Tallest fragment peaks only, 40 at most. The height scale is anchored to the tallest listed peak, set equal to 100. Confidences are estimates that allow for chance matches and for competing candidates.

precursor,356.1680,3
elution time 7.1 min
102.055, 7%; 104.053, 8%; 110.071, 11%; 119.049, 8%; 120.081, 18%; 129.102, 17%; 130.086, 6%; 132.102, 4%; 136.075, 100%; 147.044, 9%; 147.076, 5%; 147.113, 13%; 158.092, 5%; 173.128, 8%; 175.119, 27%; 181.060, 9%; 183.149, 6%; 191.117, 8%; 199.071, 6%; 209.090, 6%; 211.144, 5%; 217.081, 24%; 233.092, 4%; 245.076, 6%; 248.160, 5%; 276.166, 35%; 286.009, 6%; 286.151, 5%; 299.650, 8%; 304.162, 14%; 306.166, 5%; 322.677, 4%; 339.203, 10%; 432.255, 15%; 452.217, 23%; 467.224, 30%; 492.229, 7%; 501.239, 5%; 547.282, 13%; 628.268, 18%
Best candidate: YGSDRPDTR
ID confidence: 98%
Modified residues: none
Formula: C43H67N15O17
Precursor error: -1.7 ppm
Matched intensity: 37%
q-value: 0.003
Measured neutral mass: 1065.482 Da
Stretches of unproven order: G2-D4, R5-D7
Matched peaks:
102.055, 7% "?"; 104.053, 8% "?"; 110.071, 11% "?"; 119.049, 8% "?"; 120.081, 18% "?"; 129.102, 17% "?"; 130.086, 6% "?"; 132.102, 4% "?"; 136.075, 100% "immonium Y"; 147.044, 9% "?"; 147.076, 5% "?"; 147.113, 13% "?"; 158.092, 5% "y1-NH3"; 173.128, 8% "?"; 175.119, 27% "y1"; 181.060, 9% "?"; 183.149, 6% "?"; 191.117, 8% "?"; 199.071, 6% "?"; 209.090, 6% "?"; 211.144, 5% "?"; 217.081, 24% "?"; 233.092, 4% "?"; 245.076, 6% "?"; 248.160, 5% "?"; 276.166, 35% "y2"; 286.009, 6% "?"; 286.151, 5% "?"; 299.650, 8% "?"; 304.162, 14% "?"; 306.166, 5% "?"; 322.677, 4% "y5++"; 339.203, 10% "?"; 432.255, 15% "?"; 452.217, 23% "y8++"; 467.224, 30% "?"; 492.229, 7% "?"; 501.239, 5% "?"; 547.282, 13% "?"; 628.268, 18% "?"

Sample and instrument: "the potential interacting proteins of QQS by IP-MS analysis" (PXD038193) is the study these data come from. This one is from Arabidopsis thaliana. Sample conditions: material: anthers; time: flower stage 12-15; genotype: QQS overexpression (35S:QQS-Flag); extract: anti-FLAG immunoprecipitation. Cleaved with trypsin. Instrument: LTQ (fragmentation by HCD).